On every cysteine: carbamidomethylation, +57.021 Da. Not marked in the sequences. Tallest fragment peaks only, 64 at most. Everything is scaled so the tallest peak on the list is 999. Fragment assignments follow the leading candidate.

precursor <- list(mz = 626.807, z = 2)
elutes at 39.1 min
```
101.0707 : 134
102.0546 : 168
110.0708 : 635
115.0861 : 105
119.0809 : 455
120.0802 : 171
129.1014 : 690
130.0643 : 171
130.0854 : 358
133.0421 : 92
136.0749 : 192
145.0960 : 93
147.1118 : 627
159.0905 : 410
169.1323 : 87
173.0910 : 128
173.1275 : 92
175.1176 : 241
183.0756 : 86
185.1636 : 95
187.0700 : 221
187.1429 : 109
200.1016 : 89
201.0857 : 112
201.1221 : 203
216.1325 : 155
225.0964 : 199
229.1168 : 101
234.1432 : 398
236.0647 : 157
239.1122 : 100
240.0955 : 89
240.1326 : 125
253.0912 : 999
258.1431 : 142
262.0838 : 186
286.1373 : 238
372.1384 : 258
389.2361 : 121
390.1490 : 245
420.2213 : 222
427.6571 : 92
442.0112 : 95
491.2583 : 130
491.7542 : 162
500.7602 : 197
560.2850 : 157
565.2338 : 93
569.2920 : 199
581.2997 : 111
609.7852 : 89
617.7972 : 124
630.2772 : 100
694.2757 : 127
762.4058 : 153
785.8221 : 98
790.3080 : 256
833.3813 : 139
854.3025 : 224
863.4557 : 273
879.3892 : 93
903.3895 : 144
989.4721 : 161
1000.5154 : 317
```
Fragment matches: 253.0912 -> b2; 129.1014 -> y1-H2O; 110.0708 -> imm H; 147.1118 -> y1; 159.0905 -> imm W; 234.1432 -> y2; 130.0854 -> y1-NH3; 1000.5154 -> y9; 863.4557 -> y8; 372.1384 -> b3-H2O; 390.1490 -> b3; 420.2213 -> y3; 569.2920 -> y10++; 225.0964 -> a2; 500.7602 -> y9++; 491.7542 -> y9-H2O++; 560.2850 -> y10-H2O++; 216.1325 -> y2-H2O; 762.4058 -> y7; 833.3813 -> b8; 491.2583 -> y4; 617.7972 -> prec-H2O++; 239.1122 -> int. HT
Hits:
- DHHTTGLAWSK (confidence 99%)
Calculated monoisotopic mass: 1251.5996 Da; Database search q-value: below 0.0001; Protein: Adenylyl cyclase-associated protein (CAP1, A0A671U7N5); Protein positions: 199-209; Measured neutral mass: 1251.599 Da; Order taken from the database: T5-L7

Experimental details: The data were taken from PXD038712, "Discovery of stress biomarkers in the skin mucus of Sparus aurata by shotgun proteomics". organism=Sparus aurata. Conditions of this sample: material: skin mucus; treatment: repeated net-handling. For digestion, trypsin was used. Instrument: Q Exactive.